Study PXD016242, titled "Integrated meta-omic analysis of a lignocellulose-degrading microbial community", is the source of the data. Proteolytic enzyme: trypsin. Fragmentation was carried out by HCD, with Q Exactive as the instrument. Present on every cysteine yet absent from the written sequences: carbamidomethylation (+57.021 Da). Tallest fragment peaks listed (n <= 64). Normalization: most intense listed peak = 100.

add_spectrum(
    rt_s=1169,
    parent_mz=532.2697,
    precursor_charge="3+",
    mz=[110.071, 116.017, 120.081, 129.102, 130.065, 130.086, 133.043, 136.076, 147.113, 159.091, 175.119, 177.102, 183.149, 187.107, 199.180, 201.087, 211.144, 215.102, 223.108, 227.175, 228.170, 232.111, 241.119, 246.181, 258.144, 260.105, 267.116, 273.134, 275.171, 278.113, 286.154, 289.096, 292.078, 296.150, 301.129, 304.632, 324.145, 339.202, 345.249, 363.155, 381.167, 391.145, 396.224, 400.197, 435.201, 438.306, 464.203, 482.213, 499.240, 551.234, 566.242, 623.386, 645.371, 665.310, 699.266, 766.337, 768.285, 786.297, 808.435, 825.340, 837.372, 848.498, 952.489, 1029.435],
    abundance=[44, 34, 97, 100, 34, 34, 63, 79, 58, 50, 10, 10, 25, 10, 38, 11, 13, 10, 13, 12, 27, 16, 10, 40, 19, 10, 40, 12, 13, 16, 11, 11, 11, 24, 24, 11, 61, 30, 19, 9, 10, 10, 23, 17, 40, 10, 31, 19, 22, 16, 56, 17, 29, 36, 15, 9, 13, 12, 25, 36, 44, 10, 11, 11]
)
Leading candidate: KVPLQGFCVMCQK
Posterior probability: 0.99
Lower-ranked matches: none
Theoretical neutral mass: 1593.7830 Da | Precursor mass error: +2.7 ppm | Species: Methanothermobacter thermautotrophicus | Precursor neutral mass: 1593.787 Da
Ion assignments:
- 120.081: immonium F
- 129.102: y1-H2O+
- 130.086: y1-NH3+
- 133.043: immonium C(cam)
- 147.113: y1+
- 211.144: b2-NH3+
- 228.170: b2+
- 258.144: y2-NH3+
- 275.171: y2+
- 339.202: int(PLQ)
- 391.145: int(CVM)
- 396.224: int(PLQG)
- 435.201: y3+
- 438.306: b4+
- 566.242: y4+
- 623.386: b6+
- 665.310: y5+
- 825.340: y6+
- 1029.435: y8+